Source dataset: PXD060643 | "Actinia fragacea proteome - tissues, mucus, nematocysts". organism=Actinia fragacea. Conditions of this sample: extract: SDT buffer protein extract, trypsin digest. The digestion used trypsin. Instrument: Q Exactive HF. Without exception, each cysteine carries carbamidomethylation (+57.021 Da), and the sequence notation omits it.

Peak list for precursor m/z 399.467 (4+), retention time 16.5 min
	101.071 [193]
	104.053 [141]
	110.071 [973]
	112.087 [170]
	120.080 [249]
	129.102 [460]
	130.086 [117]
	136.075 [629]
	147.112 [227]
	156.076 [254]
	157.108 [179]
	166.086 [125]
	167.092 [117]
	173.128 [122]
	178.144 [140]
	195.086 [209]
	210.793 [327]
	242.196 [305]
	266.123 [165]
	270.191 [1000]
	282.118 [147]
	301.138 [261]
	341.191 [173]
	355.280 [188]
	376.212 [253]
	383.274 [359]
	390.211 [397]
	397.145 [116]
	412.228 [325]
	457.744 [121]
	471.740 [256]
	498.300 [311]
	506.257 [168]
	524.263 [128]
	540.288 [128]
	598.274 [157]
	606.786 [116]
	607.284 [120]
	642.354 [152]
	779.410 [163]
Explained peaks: y1+ 147.112, y3+ 341.191, y4+ 412.228, y5+ 540.288, y11++ 606.786, b2+ 270.191, b3+ 383.274, b4+ 498.300, b6+ 642.354, b7+ 779.410, b7++ 390.211, b8++ 471.740, y1-H2O+ 129.102, y1-NH3+ 130.086, y11-NH3++ 598.274, a2+ 242.196, a3+ 355.280, int(GH-CO) 167.092, int(GH) 195.086, int(AGH) 266.123, int(SGH) 282.118, int(DSGH) 397.145, immonium Q 101.071, immonium H 110.071, immonium R-NH3 112.087, immonium Y 136.075, y11++ isotope 607.284
Best candidate: RLIDSGHYIQAGHK [very strong]
Modifications: none
Theoretical neutral mass: 1593.8376 Da
Bond coverage: 10 of 13
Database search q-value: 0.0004
Order not fixed by the main ion series: R1-L2, S5-G6, G12-H13